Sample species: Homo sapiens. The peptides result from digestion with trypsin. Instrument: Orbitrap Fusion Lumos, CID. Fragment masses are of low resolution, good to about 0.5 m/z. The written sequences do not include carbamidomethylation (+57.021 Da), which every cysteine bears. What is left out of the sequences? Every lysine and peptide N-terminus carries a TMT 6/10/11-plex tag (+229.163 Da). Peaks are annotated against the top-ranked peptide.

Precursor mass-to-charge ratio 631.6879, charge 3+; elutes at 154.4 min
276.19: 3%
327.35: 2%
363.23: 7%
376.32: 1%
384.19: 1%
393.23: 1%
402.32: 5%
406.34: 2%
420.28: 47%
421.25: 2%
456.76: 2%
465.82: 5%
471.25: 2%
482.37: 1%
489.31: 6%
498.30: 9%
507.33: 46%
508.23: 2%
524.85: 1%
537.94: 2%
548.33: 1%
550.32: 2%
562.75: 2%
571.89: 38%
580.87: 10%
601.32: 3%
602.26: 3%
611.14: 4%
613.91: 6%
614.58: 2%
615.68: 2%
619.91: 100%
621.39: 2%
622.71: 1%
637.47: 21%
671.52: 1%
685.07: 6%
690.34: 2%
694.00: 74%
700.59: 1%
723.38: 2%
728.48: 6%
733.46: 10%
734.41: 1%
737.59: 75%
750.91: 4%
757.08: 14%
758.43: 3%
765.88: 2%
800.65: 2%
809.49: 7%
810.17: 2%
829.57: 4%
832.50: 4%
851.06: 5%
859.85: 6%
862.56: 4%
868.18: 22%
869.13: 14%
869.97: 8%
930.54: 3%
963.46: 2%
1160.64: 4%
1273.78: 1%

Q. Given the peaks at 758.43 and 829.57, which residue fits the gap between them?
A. Observed 71.14, residue mass 71.04, matched to alanine (A).

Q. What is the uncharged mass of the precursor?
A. Subtract 1.00728 from the m/z and multiply the result by 3: 1892.042 Da.

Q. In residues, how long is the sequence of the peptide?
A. 17 residues.

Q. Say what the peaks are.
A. y2 at 276.19; y3 at 363.23; y4-H2O at 402.32; y4 at 420.28; y4 M+1 at 421.25; b8++ at 465.82; y5-H2O at 489.31; y5 at 507.33; y5 M+1 at 508.23; b10-H2O++ at 571.89; b10++ at 580.87; b11++ at 637.47; b12-H2O++ at 685.07; b12++ at 694.00; b13-H2O++ at 728.48; y7 at 733.46; y7 M+1 at 734.41; b13++ at 737.59; b14-H2O++ at 757.08; b6 at 758.43; b15++ at 809.49; b7 at 829.57; b16-H2O++ at 851.06; y8 at 862.56; b8 at 930.54; b10 at 1160.64; b11 at 1273.78

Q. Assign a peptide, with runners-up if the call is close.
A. IGTLGSATTELLSGSTR [99%]

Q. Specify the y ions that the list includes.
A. y2, y3, y4, y5, y7 and y8.

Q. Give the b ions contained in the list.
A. b6, b7, b8, b10, b11, b12, b13 and b15.